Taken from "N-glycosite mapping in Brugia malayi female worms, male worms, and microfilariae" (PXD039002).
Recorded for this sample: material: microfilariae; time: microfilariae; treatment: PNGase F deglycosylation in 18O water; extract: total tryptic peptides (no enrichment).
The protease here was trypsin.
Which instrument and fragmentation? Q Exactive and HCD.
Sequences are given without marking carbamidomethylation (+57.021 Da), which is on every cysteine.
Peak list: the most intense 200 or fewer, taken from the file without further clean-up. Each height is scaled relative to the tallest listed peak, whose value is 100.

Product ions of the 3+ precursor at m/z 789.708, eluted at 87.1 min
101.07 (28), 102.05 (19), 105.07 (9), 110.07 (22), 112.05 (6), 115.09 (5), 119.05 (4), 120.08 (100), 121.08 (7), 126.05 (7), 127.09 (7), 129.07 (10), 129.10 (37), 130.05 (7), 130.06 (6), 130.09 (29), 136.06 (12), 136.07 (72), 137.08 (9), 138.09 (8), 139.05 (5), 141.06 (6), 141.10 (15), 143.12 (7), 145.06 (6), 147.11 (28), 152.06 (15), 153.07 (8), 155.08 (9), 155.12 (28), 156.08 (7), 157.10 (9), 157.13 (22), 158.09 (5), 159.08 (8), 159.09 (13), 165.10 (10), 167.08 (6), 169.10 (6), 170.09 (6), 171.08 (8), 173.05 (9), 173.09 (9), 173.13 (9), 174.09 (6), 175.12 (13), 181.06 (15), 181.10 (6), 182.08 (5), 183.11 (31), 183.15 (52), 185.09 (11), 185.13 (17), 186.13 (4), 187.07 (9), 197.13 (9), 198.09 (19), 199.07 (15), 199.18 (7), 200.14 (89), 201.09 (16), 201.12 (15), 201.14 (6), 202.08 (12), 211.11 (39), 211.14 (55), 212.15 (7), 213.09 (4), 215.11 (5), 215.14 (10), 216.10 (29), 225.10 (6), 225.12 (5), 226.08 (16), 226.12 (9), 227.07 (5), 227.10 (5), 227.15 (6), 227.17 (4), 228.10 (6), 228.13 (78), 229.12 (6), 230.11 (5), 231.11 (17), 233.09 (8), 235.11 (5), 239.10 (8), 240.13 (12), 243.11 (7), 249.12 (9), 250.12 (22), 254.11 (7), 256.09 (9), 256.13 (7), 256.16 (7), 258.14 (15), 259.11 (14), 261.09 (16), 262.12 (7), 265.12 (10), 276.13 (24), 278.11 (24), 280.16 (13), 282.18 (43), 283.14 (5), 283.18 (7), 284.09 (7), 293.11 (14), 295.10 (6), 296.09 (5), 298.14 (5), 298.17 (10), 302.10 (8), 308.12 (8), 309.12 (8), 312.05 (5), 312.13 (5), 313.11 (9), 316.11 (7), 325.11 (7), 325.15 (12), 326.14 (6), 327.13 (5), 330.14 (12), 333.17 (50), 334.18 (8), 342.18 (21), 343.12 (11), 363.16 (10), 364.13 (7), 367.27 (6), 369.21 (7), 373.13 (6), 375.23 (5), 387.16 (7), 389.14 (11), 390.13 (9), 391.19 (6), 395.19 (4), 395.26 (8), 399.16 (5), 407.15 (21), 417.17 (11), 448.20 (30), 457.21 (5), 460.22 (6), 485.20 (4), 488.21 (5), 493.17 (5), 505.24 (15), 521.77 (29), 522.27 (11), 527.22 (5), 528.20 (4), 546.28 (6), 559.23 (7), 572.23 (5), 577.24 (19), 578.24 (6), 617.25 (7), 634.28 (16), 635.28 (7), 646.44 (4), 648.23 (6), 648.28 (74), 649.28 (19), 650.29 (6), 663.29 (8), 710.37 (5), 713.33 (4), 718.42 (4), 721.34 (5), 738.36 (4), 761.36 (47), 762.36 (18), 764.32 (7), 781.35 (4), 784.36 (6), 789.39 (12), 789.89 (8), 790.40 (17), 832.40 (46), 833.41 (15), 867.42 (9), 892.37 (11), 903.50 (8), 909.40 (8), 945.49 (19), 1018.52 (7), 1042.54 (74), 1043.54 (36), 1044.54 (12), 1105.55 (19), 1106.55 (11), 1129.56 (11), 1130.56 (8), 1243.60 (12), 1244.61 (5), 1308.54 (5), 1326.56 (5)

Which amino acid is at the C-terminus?
The residue is lysine (K).

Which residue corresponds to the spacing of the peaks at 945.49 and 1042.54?
The distance between the peaks is 97.05, which fits the residue mass of proline (P), 97.05.

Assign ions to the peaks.
147.11 is y1 +K | 333.17 is y3 +GE | 448.20 is y4 +D | 577.24 is y5 +E | 648.28 is y6 +A | 761.36 is y7 +I | 832.40 is y8 +A | 945.49 is y9 +L | 1042.54 is y10 +P | 521.77 is y10++ | 1129.56 is y11 +S | 1243.60 is y12 +N | 867.42 is y16++ | 228.13 is b2 +NL | 342.18 is b3 +N | 505.24 is b4 +Y | 634.28 is b5 +E | 781.35 is b6 +F | 909.40 is b7 +Q | 129.10 is y1-H2O | 130.09 is y1-NH3 | 258.14 is y2-H2O | 559.23 is y5-H2O | 721.34 is y14-NH3++ | 211.11 is b2-NH3 | 325.15 is b3-NH3 | 488.21 is b4-NH3 | 617.25 is b5-NH3 | 764.32 is b6-NH3 | 892.37 is b7-NH3 | 1308.54 is b11-NH3 | 200.14 is a2 | 145.06 is internal-DG-CO | 157.10 is internal-SP-CO | 157.13 is internal-LA-CO | 159.08 is internal-GE-CO | 167.08 is internal-SP-H2O | 173.05 is internal-DG | 173.09 is internal-AE-CO | 174.09 is internal-NS-CO | 183.15 is internal-PL-CO | 185.09 is internal-SP | 185.13 is internal-LA | 187.07 is internal-GE | 198.09 is internal-QS-H2O | 201.09 is internal-AE | 202.08 is internal-NS | 211.14 is internal-PL | 215.11 is internal-QN-CO | 216.10 is internal-QS | 243.11 is internal-QN | 250.12 is internal-NY-CO | 256.16 is internal-AIA | 265.12 is internal-YE-CO | 276.13 is internal-FQ | 278.11 is internal-NY | 280.16 is internal-SPL-H2O | 282.18 is internal-PLA | 284.09 is internal-EDG-H2O | 293.11 is internal-YE | 298.17 is internal-SPL | 302.10 is internal-EDG | 312.13 is internal-SQN-H2O | 316.11 is internal-AED | 330.14 is internal-SQN | 363.16 is internal-FQS | 369.21 is internal-SPLA | 373.13 is internal-AEDG | 389.14 is internal-NYE-H2O | 391.19 is internal-LNY | 395.26 is internal-PLAI | 407.15 is internal-NYE | 417.17 is internal-SQNS | 101.07 is imm. Q | 102.05 is imm. E | 120.08 is imm. F | 136.07 is imm. Y | 121.08 is imm. F isotope | 137.08 is imm. Y isotope | 186.13 is internal-LA isotope | 201.14 is a2 isotope | 212.15 is internal-PL isotope | 283.18 is internal-PLA isotope | 334.18 is y3 isotope | 522.27 is y10++ isotope | 578.24 is y5 isotope | 635.28 is b5 isotope | 649.28 is y6 isotope | 650.29 is y6 2nd isotope | 762.36 is y7 isotope | 833.41 is y8 isotope | 1043.54 is y10 isotope | 1044.54 is y10 2nd isotope | 1130.56 is y11 isotope | 1244.61 is y12 isotope

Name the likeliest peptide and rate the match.
* NLNYEFQSQNSPLAIAEDGEK - very high, 99%

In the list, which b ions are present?
b2, b3, b4, b5, b6 and b7.

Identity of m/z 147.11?
Peak at m/z 147.11, assigned y1: the last residue (K), charge 1+.